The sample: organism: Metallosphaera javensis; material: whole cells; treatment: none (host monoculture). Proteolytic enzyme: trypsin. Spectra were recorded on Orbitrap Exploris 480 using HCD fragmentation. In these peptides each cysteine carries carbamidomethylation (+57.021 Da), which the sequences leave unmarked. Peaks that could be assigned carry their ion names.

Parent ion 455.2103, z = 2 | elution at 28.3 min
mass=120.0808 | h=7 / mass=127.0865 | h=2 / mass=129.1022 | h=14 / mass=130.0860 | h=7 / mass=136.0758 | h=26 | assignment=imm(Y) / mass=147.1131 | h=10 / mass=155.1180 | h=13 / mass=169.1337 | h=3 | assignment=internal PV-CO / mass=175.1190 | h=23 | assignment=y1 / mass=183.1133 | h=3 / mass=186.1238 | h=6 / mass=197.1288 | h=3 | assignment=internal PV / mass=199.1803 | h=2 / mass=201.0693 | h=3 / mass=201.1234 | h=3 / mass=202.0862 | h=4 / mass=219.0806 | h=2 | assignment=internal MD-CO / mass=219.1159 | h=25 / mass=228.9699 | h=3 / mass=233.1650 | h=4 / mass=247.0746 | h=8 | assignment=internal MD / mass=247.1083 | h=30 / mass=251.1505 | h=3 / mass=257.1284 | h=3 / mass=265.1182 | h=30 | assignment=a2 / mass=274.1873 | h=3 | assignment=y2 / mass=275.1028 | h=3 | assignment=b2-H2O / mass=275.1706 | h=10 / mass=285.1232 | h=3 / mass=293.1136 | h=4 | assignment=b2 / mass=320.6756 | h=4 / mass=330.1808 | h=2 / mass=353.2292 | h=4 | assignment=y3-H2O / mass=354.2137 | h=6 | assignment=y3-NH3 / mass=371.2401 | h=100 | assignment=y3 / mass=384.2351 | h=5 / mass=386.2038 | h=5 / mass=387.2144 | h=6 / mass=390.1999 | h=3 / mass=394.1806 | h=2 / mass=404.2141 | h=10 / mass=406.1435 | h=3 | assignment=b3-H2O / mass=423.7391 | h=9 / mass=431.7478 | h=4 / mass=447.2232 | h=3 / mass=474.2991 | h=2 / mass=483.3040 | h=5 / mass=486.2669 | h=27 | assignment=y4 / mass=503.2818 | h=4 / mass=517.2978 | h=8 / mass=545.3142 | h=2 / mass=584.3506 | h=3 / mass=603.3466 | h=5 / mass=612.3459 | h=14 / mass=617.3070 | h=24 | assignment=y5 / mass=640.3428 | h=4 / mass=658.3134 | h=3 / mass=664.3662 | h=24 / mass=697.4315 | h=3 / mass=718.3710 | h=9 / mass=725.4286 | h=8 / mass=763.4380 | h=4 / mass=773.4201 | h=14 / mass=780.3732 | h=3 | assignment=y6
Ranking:
* EYMDPVR	99%
PTMs: none | Formula: C39H60N10O13S | Monoisotopic mass: 908.4062 Da | Precursor mass error: -0.2 ppm | Measured neutral mass: 908.406 Da
Probable second peptide in the scan: M[Oxidation]VFIEGAK (2+), giving 147.1131: y1, 275.1706: y3, 394.1806: b3, 404.2141: y4, 517.2978: y5, 664.3662: y6, 763.4380: y7